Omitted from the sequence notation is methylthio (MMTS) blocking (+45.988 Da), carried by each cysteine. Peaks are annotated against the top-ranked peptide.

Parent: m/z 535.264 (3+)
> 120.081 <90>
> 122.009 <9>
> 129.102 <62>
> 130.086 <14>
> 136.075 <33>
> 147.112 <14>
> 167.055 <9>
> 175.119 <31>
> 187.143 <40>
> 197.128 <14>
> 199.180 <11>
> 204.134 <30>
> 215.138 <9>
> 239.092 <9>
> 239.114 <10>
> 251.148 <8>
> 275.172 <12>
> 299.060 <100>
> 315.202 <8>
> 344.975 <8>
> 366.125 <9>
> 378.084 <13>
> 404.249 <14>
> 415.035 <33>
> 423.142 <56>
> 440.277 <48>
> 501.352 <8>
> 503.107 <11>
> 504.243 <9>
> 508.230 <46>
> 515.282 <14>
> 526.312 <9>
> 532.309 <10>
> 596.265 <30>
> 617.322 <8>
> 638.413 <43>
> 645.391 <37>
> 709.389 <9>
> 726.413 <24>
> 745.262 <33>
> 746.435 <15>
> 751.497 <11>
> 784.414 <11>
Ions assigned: y1-H2O at 129.102 | y1-NH3 at 130.086 | y1 at 147.112 | y2 at 204.134 | b2 at 239.114 | y4 at 404.249 | y5-NH3 at 515.282 | y5 at 532.309 | b5 at 596.265 | y6 at 645.391 | b6 at 745.262 | y7 at 746.435
Candidate: THLDECLTLQSLGK - 99%
Elemental formula: C67H114N18O23S2; Cleavages seen: 9 of 13; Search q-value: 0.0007; Protein: Postreplication repair E3 ubiquitin-protein ligase RAD18 (RAD18, P10862); Location: 205-218; Order not fixed by the main ion series: T1-H2, L3-E5, S11-L12

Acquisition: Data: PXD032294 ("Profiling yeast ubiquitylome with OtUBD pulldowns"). The sample analysed here came from Saccharomyces cerevisiae. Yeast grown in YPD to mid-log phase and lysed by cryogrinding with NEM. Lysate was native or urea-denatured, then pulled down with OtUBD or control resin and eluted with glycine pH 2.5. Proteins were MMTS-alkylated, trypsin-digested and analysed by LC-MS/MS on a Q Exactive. Sample conditions: material: whole cell lysate, affinity pulldown eluate; medium: YPD; time: mid-exponential phase. The digesting enzyme was trypsin. Instrument = Q Exactive.